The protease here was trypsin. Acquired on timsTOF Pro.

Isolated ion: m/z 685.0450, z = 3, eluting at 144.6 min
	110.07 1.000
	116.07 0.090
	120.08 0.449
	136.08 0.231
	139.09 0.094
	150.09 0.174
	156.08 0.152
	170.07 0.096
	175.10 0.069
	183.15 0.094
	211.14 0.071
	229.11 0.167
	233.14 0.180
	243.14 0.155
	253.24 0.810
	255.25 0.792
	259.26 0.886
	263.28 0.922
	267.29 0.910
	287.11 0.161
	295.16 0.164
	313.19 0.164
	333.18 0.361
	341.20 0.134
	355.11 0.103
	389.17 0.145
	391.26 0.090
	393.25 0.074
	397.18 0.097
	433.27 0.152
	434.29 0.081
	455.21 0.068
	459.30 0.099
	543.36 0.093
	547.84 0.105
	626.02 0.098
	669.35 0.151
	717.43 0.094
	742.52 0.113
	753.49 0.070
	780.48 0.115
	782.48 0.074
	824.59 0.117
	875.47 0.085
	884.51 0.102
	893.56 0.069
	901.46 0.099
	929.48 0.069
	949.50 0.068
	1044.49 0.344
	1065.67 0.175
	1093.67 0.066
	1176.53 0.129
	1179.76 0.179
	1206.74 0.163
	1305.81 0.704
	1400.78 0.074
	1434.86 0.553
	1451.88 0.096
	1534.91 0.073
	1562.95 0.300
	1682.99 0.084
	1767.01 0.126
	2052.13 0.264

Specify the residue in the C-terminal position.
Methionine, written M.

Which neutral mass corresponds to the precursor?
Result 2052.113 Da; calc: (m/z − 1.00728) × 3.

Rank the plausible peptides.
- [TMTpro]-RVPLPPELVEQFGHM [probable]

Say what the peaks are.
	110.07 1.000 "imm H"
	116.07 0.090 "n/a"
	120.08 0.449 "imm F"
	136.08 0.231 "n/a"
	139.09 0.094 "n/a"
	150.09 0.174 "n/a"
	156.08 0.152 "n/a"
	170.07 0.096 "n/a"
	175.10 0.069 "n/a"
	183.15 0.094 "n/a"
	211.14 0.071 "n/a"
	229.11 0.167 "n/a"
	233.14 0.180 "n/a"
	243.14 0.155 "n/a"
	253.24 0.810 "n/a"
	255.25 0.792 "n/a"
	259.26 0.886 "n/a"
	263.28 0.922 "n/a"
	267.29 0.910 "n/a"
	287.11 0.161 "y2+"
	295.16 0.164 "n/a"
	313.19 0.164 "n/a"
	333.18 0.361 "n/a"
	341.20 0.134 "n/a"
	355.11 0.103 "n/a"
	389.17 0.145 "n/a"
	391.26 0.090 "n/a"
	393.25 0.074 "n/a"
	397.18 0.097 "n/a"
	433.27 0.152 "n/a"
	434.29 0.081 "b5++"
	455.21 0.068 "n/a"
	459.30 0.099 "n/a"
	543.36 0.093 "b2-NH3+"
	547.84 0.105 "n/a"
	626.02 0.098 "n/a"
	669.35 0.151 "n/a"
	717.43 0.094 "n/a"
	742.52 0.113 "n/a"
	753.49 0.070 "b4-NH3+"
	780.48 0.115 "n/a"
	782.48 0.074 "n/a"
	824.59 0.117 "n/a"
	875.47 0.085 "n/a"
	884.51 0.102 "n/a"
	893.56 0.069 "n/a"
	901.46 0.099 "n/a"
	929.48 0.069 "n/a"
	949.50 0.068 "n/a"
	1044.49 0.344 "n/a"
	1065.67 0.175 "a7+"
	1093.67 0.066 "b7+"
	1176.53 0.129 "n/a"
	1179.76 0.179 "n/a"
	1206.74 0.163 "b8+"
	1305.81 0.704 "b9+"
	1400.78 0.074 "n/a"
	1434.86 0.553 "b10+"
	1451.88 0.096 "n/a"
	1534.91 0.073 "a11+"
	1562.95 0.300 "b11+"
	1682.99 0.084 "n/a"
	1767.01 0.126 "b13+"
	2052.13 0.264 "n/a"

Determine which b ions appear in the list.
b5, b7, b8, b9, b10, b11 and b13.

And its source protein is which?
Nuclear pore complex protein Nup155 (Nup155, A0A8C2N6I4), residues 87 to 101.

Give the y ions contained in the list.
y2.